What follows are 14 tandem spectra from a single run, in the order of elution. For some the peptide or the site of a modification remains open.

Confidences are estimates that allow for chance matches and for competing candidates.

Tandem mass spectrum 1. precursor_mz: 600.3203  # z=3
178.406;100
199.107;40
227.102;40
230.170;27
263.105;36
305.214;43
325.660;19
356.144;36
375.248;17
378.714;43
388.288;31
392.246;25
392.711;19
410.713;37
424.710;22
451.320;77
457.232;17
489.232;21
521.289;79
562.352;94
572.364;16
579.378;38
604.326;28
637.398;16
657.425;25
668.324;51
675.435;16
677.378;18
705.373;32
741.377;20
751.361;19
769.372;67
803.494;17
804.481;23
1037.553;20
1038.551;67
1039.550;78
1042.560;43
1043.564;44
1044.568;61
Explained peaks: 451.32 is y1 +K[TMTpro], 562.35 is y2 +Q[Ammonia-loss], 675.44 is y3 +L, 804.48 is y4 +E, 392.25 is b1 +[TMTpro]-S, 521.29 is b2 +E, 668.32 is b3 +M[Oxidation], 769.37 is b4 +T, 657.43 is y3-H2O, 604.33 is b3-CH4SO, 705.37 is b4-CH4SO, 751.36 is b4-H2O, 741.38 is a4, 356.14 is int(PEE), 305.21 is cleaved tag
ID: [TMTpro]-SEM[Oxidation]TPEELQ[Ammonia-loss]K[TMTpro]
Chance of being right: 0.35

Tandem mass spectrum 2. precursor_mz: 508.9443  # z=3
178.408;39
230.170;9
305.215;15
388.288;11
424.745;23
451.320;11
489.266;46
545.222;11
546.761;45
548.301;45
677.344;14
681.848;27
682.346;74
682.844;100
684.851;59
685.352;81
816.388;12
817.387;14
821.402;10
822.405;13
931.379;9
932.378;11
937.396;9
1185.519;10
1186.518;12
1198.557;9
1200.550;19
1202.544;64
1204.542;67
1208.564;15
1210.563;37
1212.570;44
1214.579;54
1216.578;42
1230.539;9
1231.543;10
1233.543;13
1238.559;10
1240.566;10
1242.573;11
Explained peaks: no ion series assigned
ID: not identified

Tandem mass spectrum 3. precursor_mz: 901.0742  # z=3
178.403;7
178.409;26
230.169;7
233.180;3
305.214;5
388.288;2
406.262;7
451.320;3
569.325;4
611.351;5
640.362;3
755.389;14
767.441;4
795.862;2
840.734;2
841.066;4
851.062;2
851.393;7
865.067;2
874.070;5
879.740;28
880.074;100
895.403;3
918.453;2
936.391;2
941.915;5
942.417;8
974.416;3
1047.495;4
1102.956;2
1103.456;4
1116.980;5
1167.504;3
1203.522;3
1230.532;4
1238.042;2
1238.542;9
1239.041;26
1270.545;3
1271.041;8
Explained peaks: 451.32 is y1 +K[TMTpro], 611.35 is y2 +C[Carbamidomethyl], 767.44 is y4 +GV, 406.26 is b1 +[TMTpro]-T, 569.33 is b2 +Y, 640.36 is b3 +A, 755.39 is b4 +D, 918.45 is b5 +Y, 1047.50 is b6 +E, 879.74 is p-CH4SO³⁺, 895.40 is p-NH3³⁺, 305.21 is cleaved tag
ID: [TMTpro]-TYADYESVNEC[Carbamidomethyl]M[Oxidation]EGVC[Carbamidomethyl]K[TMTpro] with a sodium ion in place of a proton (+21.982 Da) (unlocalised)
Chance of being right: 0.40

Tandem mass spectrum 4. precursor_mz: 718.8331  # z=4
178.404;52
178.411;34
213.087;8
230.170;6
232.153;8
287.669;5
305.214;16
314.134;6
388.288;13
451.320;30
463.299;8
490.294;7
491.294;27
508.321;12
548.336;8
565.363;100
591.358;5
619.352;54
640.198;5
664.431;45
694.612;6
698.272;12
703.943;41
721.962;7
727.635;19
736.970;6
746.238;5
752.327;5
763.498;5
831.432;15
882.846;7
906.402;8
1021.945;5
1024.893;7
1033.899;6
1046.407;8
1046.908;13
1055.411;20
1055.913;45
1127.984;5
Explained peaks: 451.32 is y1 +K[TMTpro], 565.36 is y2 +N, 664.43 is y3 +V, 763.50 is y4 +V, 906.40 is y13²⁺, 491.29 is b1 +[TMTpro]-W, 619.35 is b2 +Q, 831.43 is b4 +PD, 548.34 is y2-NH3, 463.30 is a1, 591.36 is a2, 213.09 is int(PD), 314.13 is int(PDT), 305.21 is cleaved tag
ID: [TMTpro]-WQPDTEEEYEDSSGNVVNK[TMTpro] with a calcium ion in place of two protons (+37.947 Da) (unlocalised)
Chance of being right: 0.40

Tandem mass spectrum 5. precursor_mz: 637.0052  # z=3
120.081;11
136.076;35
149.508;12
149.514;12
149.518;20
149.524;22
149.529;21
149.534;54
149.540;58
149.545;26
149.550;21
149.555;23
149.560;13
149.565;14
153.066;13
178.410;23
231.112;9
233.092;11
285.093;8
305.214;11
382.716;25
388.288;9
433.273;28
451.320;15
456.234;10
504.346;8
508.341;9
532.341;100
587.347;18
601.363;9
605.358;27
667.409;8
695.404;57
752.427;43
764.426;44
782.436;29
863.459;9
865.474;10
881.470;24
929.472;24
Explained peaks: 451.32 is y1 +K[TMTpro], 508.34 is y2 +G, 605.36 is y3 +N[Ammonia-loss], 752.43 is y4 +F, 881.47 is y5 +E, 433.27 is b2 +[TMTpro]-GA, 532.34 is b3 +V, 695.40 is b4 +Y, 782.44 is b5 +S, 929.47 is b6 +M[Oxidation], 587.35 is y3-H2O, 863.46 is y5-H2O, 764.43 is b5-H2O, 865.47 is b6-CH4SO, 504.35 is a3, 667.41 is a4, 120.08 is Imm-F, 136.08 is Imm-Y, 305.21 is cleaved tag
ID: [TMTpro]-GAVYSM[Oxidation]VEFN[Ammonia-loss]GK[TMTpro]
Chance of being right: 0.75

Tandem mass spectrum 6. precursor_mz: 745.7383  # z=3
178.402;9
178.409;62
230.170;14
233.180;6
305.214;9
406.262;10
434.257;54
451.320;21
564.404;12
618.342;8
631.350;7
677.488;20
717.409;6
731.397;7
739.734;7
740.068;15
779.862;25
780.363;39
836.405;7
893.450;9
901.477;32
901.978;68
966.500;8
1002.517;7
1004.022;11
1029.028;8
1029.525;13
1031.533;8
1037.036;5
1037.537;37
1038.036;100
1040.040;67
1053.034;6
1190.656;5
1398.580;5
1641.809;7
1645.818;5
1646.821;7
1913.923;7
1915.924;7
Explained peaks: 451.32 is y1 +K[TMTpro], 564.40 is y2 +L, 677.49 is y3 +I, 1190.66 is y8, 631.35 is y9²⁺ +A, 901.48 is y14²⁺, 434.26 is b1 +[TMTpro]-E, 618.34 is b3 +PS, 717.41 is b4 +V, 406.26 is a1, 739.73 is p-H2O³⁺, 740.07 is p-NH3³⁺, 305.21 is cleaved tag, 901.98 is y14²⁺ 13C
ID: [TMTpro]-EPSVQEATSTSDILK[TMTpro] with a sodium ion in place of a proton (+21.982 Da) (unlocalised)
Chance of being right: 0.90

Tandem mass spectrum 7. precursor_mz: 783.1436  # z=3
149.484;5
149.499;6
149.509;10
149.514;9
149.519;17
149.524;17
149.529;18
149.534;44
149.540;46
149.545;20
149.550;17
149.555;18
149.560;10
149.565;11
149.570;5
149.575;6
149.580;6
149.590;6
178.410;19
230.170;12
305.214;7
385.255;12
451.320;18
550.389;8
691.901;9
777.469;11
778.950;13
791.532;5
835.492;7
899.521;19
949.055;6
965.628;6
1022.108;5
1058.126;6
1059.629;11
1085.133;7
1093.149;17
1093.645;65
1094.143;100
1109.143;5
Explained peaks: 451.32 is y1 +K[TMTpro], 550.39 is y2 +V, 791.53 is y4 +LQ, 691.90 is y9²⁺, 965.63 is b3 +[TMTpro]-K[TMTpro]VE, 778.95 is b8²⁺, 835.49 is b9²⁺ +L, 899.52 is b10²⁺ +Q, 949.06 is b11²⁺ +V, 777.47 is p-NH3³⁺, 305.21 is cleaved tag
ID: [TMTpro]-K[TMTpro]VEAQLQELQVK[TMTpro] plus a sodium ion in place of a proton (+21.982 Da), site not determined
Chance of being right: 0.40

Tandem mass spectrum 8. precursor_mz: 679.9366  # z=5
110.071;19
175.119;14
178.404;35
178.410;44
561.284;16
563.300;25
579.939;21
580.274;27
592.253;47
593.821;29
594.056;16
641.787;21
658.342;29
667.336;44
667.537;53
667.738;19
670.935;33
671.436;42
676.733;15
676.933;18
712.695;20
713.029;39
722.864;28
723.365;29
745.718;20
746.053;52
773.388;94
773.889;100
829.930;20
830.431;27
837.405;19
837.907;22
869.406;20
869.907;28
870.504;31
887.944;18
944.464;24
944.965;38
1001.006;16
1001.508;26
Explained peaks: 175.12 is y1 +R, 870.50 is y8, 593.82 is y10²⁺ +C[Carbamidomethyl]R, 658.34 is y11²⁺ +E, 722.86 is y12²⁺ +E, 773.39 is y13²⁺ +T, 829.93 is y14²⁺ +I, 944.46 is y16²⁺ +ND, 1001.01 is y17²⁺ +L, 563.30 is b2 +[TMTpro]-EE, 592.25 is b7²⁺, 641.79 is b8²⁺ +V, 869.41 is b12²⁺, 110.07 is Imm-H, 723.37 is y12²⁺ 13C, 773.89 is y13²⁺ 13C, 830.43 is y14²⁺ 13C, 869.91 is b12²⁺ 13C, 944.97 is y16²⁺ 13C, 1001.51 is y17²⁺ 13C
ID: [TMTpro]-EEM[Oxidation]QDAHVILNDITEEC[Carbamidomethyl]RPPSSLITR with a sodium ion in place of a proton (+21.982 Da); the site is not settled
Chance of being right: 0.40

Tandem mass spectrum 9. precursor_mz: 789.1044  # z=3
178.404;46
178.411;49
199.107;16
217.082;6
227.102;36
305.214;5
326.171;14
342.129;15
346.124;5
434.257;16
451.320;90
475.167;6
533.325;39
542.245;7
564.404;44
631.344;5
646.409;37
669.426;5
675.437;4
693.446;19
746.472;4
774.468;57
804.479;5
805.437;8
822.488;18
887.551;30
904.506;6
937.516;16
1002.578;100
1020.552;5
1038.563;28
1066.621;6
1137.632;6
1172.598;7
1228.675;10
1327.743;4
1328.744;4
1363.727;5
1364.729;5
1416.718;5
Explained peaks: 451.32 is y1 +K[TMTpro], 564.40 is y2 +I, 693.45 is y3 +E, 822.49 is y4 +E, 937.52 is y5 +D, 1038.56 is y6 +T, 1137.63 is y7 +V, 1363.73 is y9 +PE, 434.26 is b1 +[TMTpro]-E, 533.33 is b2 +V, 646.41 is b3 +L, 774.47 is b4 +Q, 887.55 is b5 +I, 1002.58 is b6 +D, 1228.68 is b8 +PE, 1327.74 is b9 +V, 675.44 is y3-H2O, 804.48 is y4-H2O, 1020.55 is y6-H2O, 746.47 is a4, 199.11 is int(PE-CO), 217.08 is int(TD), 227.10 is int(PE), 326.17 is int(IDP), 342.13 is int(DPE), 346.12 is int(TDE), 475.17 is int(TDEE), 542.25 is int(PEVTD), 305.21 is cleaved tag, 1328.74 is b9 13C, 1364.73 is y9 13C
ID: [TMTpro]-EVLQIDPEVTDEEIK[TMTpro]
Chance of being right: 0.99
Precursor mass error: -0.3 ppm
Stretches of unproven order: P7-E8

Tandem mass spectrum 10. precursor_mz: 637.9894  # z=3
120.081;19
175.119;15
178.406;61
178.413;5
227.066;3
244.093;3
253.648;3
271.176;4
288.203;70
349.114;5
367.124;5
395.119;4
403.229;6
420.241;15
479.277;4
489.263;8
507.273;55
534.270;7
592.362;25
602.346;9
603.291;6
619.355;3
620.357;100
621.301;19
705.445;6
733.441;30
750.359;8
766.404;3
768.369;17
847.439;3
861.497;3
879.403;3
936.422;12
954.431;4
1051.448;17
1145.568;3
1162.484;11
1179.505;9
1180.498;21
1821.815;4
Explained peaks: 175.12 is y1 +R, 288.20 is y2 +L, 403.23 is y3 +D, 534.27 is y4 +M, 621.30 is y5 +S, 768.37 is y6 +F, 879.40 is y7 +E[Dehydrated], 936.42 is y8 +G, 1051.45 is y9 +D, 1179.51 is y10 +Q, 420.24 is b1 +[TMTpro]-D, 507.27 is b2 +S, 620.36 is b3 +L, 733.44 is b4 +L, 861.50 is b5 +Q, 271.18 is y2-NH3, 603.29 is y5-H2O, 750.36 is y6-H2O, 1162.48 is y10-NH3, 489.26 is b2-H2O, 602.35 is b3-H2O, 479.28 is a2, 592.36 is a3, 705.45 is a4, 244.09 is int(QD), 120.08 is Imm-F
ID: [TMTpro]-DSLLQDGE[Dehydrated]FSMDLR
Chance of being right: 0.65
Alternatives: [TMTpro]-DSLLQD[Dehydrated]GEFSMDLR (0.20)
Too few site-determining ions to place the modification firmly.

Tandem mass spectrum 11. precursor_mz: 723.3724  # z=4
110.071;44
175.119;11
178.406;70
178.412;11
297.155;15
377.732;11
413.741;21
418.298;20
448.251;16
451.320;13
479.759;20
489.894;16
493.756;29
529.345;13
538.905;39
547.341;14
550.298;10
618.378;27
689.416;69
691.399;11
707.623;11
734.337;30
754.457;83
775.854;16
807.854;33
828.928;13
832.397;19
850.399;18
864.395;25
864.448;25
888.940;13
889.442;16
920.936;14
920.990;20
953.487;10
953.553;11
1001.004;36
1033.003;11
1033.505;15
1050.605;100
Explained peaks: 175.12 is y1 +R, 529.35 is y4 +LLQ, 754.46 is y6 +PQ, 377.73 is y6²⁺, 953.55 is y8 +AQ, 1050.61 is y9 +P, 1033.00 is y17²⁺, 418.30 is b1 +[TMTpro]-I, 547.34 is b2 +E, 618.38 is b3 +A, 689.42 is b4 +A, 413.74 is b5²⁺ +H, 493.76 is b6²⁺ +C[Carbamidomethyl], 550.30 is b7²⁺ +L, 734.34 is b10²⁺ +AC[Carbamidomethyl]D[Cation:Na], 807.85 is b11²⁺ +M[Oxidation], 864.40 is b12²⁺ +L, 920.94 is b13²⁺ +I, 1001.00 is y17-CH4SO²⁺, 297.16 is int(PAQ), 110.07 is Imm-H, 1033.51 is y17²⁺ 13C
ID: [TMTpro]-IEAAHC[Carbamidomethyl]LAC[Carbamidomethyl]DM[Oxidation]LIPAQPQLLQR with a sodium ion in place of a proton (+21.982 Da) (unlocalised)
Chance of being right: 0.90

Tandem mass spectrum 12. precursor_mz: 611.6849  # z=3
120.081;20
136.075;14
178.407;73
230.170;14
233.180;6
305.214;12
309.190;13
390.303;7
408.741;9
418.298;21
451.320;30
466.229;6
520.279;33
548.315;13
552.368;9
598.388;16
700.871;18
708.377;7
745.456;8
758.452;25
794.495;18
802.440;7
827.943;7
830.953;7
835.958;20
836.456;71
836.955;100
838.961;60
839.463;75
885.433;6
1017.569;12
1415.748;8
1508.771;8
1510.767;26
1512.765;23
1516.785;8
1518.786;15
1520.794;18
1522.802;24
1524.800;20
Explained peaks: 451.32 is y1 +K[TMTpro], 552.37 is y2 +T, 794.50 is y4 +IE, 1415.75 is y9, 708.38 is y9²⁺, 418.30 is b1 +[TMTpro]-I, 390.30 is a1, 305.21 is cleaved tag
ID: [TMTpro]-IWQGIDIETK[TMTpro] plus a sodium ion in place of a proton (+21.982 Da), site not determined
Chance of being right: 0.40

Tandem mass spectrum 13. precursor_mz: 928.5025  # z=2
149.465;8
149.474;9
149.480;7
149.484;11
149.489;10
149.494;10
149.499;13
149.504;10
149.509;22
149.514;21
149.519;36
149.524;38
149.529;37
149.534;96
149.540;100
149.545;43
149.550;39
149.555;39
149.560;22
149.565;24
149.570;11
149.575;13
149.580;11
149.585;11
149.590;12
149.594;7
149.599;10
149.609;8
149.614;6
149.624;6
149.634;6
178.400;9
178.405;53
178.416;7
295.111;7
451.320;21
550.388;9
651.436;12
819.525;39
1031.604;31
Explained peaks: 451.32 is y1 +K[TMTpro], 550.39 is y2 +V, 651.44 is y3 +T, 819.53 is y5 +PA, 1031.60 is y7 +PD
ID: VAVM[Oxidation]FNFPDPATVK[TMTpro]
Chance of being right: 0.80

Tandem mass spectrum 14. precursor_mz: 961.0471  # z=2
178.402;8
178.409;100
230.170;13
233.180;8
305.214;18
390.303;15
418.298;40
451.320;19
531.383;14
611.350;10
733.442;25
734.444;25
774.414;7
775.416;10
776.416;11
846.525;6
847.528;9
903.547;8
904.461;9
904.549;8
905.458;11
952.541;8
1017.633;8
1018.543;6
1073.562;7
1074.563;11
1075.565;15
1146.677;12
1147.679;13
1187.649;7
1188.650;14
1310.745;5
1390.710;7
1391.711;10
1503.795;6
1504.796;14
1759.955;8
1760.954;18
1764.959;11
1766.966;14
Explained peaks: 451.32 is y1 +K[TMTpro], 611.35 is y2 +C[Carbamidomethyl], 774.41 is y3 +Y, 1073.56 is y6 +GLE, 418.30 is b1 +[TMTpro]-I, 531.38 is b2 +L, 733.44 is b4 +SD, 846.53 is b5 +I, 903.55 is b6 +G, 390.30 is a1, 305.21 is cleaved tag, 734.44 is b4 13C, 775.42 is y3 13C, 776.42 is y3 13C2, 847.53 is b5 13C, 904.55 is b6 13C, 1074.56 is y6 13C, 1075.57 is y6 13C2
ID: [TMTpro]-ILSDIGLEYC[Carbamidomethyl]K[TMTpro] at M+2
Chance of being right: 0.99
Stretches of unproven order: S3-D4, L7-E8

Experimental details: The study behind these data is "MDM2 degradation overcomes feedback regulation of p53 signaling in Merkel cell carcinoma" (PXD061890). Sampled organism(s): Homo sapiens. Protein cleavage by trypsin. Fragmentation: HCD; instrument: Orbitrap Fusion Lumos.